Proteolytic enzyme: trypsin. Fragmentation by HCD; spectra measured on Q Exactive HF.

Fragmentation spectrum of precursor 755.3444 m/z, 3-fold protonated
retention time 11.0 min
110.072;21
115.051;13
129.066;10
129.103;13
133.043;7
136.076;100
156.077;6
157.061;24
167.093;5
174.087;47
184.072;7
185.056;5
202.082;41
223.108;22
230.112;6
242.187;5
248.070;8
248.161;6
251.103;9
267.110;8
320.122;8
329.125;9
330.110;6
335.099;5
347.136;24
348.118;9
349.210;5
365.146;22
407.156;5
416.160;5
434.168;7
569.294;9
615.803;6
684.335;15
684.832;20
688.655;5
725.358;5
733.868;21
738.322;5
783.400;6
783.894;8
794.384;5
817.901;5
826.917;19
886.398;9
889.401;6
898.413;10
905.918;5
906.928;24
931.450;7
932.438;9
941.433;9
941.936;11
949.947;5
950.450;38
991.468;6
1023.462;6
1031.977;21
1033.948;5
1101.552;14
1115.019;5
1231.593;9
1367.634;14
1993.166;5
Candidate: NSYSC(+57.02)SVVHEGLHNH(+57.02)HTTK (prob. 35%); or NSYSC(+57.02)SVVHEGLHNHH(+57.02)TTK (prob. 35%)
The doubt is over which residue is modified.
Precursor neutral mass: 2263.011 Da
Peak labels (best match): 248.161 (y2+); 349.210 (y3+); 794.384 (y6+); 931.450 (y7+); 1101.552 (y9+); 615.803 (y10++); 684.335 (y11++); 733.868 (y12++); 783.400 (y13++); 826.917 (y14++); 906.928 (y15++); 950.450 (y16++); 1031.977 (y17++); 202.082 (b2+); 365.146 (b3+); 129.103 (y1-H2O+); 725.358 (y12-NH3++); 898.413 (y15-NH3++); 941.433 (y16-H2O++); 941.936 (y16-NH3++); 1023.462 (y17-NH3++); 184.072 (b2-H2O+); 185.056 (b2-NH3+); 347.136 (b3-H2O+); 348.118 (b3-NH3+); 434.168 (b4-H2O+); 174.087 (a2+); 223.108 (int SY-CO); 248.070 (int SC(+57.02)); 251.103 (int SY); 267.110 (int HE); 335.099 (int SC(+57.02)S); 110.072 (Imm-H); 133.043 (Imm-C(cam)); 136.076 (Imm-Y); 684.832 (y11++ M+1); 783.894 (y13++ M+1)